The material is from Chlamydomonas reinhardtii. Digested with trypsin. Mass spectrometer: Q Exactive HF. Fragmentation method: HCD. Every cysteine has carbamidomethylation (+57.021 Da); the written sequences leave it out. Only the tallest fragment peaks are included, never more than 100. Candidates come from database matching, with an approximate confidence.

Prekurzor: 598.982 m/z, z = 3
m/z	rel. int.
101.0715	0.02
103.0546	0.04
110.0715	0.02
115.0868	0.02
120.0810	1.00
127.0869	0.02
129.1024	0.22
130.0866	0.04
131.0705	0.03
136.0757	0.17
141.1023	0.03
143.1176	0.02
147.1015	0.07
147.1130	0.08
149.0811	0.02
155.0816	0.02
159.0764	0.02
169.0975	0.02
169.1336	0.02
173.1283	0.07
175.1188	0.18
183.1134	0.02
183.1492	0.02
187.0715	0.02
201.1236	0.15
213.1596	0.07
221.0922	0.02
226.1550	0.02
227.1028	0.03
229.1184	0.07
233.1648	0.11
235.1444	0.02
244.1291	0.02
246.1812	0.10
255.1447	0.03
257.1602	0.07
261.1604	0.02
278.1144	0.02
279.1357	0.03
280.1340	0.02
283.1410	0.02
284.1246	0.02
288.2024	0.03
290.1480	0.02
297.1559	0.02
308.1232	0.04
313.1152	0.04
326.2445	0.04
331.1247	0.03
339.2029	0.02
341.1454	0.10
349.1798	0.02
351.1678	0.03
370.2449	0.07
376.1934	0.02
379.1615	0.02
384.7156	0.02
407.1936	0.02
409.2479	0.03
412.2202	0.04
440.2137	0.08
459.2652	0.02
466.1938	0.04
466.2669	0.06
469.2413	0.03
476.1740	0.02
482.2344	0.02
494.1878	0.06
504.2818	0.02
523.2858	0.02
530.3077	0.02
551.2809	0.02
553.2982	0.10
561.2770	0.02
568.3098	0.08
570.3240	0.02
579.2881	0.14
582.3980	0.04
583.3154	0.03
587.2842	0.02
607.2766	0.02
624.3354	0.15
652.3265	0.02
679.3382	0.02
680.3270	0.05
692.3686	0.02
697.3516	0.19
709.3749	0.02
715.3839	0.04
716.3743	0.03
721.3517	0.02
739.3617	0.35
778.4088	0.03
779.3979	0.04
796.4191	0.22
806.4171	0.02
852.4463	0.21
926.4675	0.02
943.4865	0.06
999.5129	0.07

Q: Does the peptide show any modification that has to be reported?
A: Negative.

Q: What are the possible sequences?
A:
- DLKPENVFIDASGYVK - 99%

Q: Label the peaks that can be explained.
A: immonium F at 120.0810, y1-H2O at 129.1024, y1-NH3 at 130.0866, immonium Y at 136.0757, y1 at 147.1130, int(AS) at 159.0764, int(DA) at 187.0715, a2 at 201.1236, int(GY) at 221.0922, int(KP) at 226.1550, int(PE) at 227.1028, b2 at 229.1184, int(FI-CO) at 233.1648, y2 at 246.1812, int(FI) at 261.1604, int(SGY) at 308.1232, int(DASG) at 331.1247, b3-H2O at 339.2029, int(PEN) at 341.1454, b6^2 at 349.1798, int(ASGY) at 379.1615, int(SGYV) at 407.1936, y3 at 409.2479, int(PENV) at 440.2137, y4 at 466.2669, int(KPEN) at 469.2413, y5 at 553.2982, int(PENVF) at 587.2842, y6 at 624.3354, b6-H2O at 679.3382, b6-NH3 at 680.3270, b6 at 697.3516, y7-H2O at 721.3517, y7 at 739.3617, b7-H2O at 778.4088, b7-NH3 at 779.3979, b7 at 796.4191, y8 at 852.4463, b8-NH3 at 926.4675, b8 at 943.4865, y9 at 999.5129

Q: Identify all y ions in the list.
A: y1, y2, y3, y4, y5, y6, y7, y8 and y9.

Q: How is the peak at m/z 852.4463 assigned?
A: The peak at m/z 852.4463 belongs to y8, i.e. the last 8 residues (IDASGYVK), charge 1+.

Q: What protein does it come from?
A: cGMP-dependent protein kinase (CL-PK2, Q9FXQ0), residues 520 to 535; it is shared, with other genes numbering 2.